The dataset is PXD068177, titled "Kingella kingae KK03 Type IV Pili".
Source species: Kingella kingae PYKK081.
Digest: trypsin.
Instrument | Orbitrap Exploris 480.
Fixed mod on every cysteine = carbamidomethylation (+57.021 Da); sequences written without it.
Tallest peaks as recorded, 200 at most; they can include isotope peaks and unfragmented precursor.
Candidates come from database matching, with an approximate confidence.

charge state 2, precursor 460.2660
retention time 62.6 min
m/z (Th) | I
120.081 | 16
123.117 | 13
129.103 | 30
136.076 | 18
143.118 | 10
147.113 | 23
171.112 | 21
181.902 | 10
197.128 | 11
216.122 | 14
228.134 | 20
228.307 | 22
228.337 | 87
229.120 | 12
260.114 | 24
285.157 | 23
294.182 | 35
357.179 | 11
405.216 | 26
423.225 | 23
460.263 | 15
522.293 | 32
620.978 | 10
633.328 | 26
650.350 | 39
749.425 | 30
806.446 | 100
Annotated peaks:
mz,ion
147.113,y1
294.182,y2
423.225,y3
522.293,y4
650.350,y5
749.425,y6
806.446,y7
171.112,b2
129.103,y1-H2O
405.216,y3-H2O
633.328,y5-NH3
143.118,a2
460.263,precursor++
228.134,internal VQ
229.120,internal VE
285.157,internal GVQ
357.179,internal QVE
120.081,imm(F)
Proposed peptide: LGVQVEFK 99%
Chemical formula: C43H70N10O12 | Calculated mass: 918.5175 Da | Share of listed intensity explained: 70% | Bonds covered: 7 of 7 | Observed mass: 918.517 Da | Order not shown by the fragments: none